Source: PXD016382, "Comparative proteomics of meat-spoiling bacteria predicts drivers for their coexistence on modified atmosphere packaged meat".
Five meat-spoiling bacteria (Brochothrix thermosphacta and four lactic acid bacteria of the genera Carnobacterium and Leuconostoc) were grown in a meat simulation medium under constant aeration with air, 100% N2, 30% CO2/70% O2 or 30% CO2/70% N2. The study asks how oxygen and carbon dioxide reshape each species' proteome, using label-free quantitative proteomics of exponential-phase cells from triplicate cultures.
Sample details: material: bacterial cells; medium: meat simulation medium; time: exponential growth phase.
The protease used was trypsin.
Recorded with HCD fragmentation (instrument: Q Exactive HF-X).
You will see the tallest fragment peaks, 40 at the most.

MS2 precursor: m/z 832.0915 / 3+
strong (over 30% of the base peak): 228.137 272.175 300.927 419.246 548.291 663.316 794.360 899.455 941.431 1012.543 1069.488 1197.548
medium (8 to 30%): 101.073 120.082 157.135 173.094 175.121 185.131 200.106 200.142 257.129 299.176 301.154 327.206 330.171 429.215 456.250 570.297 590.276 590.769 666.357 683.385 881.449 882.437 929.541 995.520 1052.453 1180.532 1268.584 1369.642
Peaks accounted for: 101.073: imm Q | 120.082: imm F | 173.094: int. TA | 175.121: y1 | 200.106: int. AQ | 200.142: a2 | 228.137: b2 | 257.129: int. QQ | 272.175: y2 | 301.154: int. TAQ | 327.206: b3 | 330.171: int. ISE | 419.246: y3 | 429.215: int. TAQQ | 456.250: b4 | 548.291: y4 | 570.297: b5 | 590.276: y9-H2O++ | 590.769: y9-NH3++ | 663.316: y5 | 666.357: b6-NH3 | 683.385: b6 | 794.360: y6 | 881.449: b8-H2O | 882.437: b8-NH3 | 899.455: b8 | 941.431: y7 | 995.520: b9-NH3 | 1012.543: b9 | 1052.453: y8-NH3 | 1069.488: y8 | 1180.532: y9-NH3 | 1197.548: y9 | 1268.584: y10 | 1369.642: y11
Possible identities:
1. LNVENISEIITAQQFMDEFPR, probability 99%
Modified residues: none
Chemical formula: C110H172N28O36S
Precursor error: +12.7 ppm
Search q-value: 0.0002
Source protein: asparagine synthase (glutamine-hydrolyzing) (asnB, A0AAW9JPU1)
Observed mass: 2493.253 Da
Order not shown by the fragments: L1-N2, S7-E8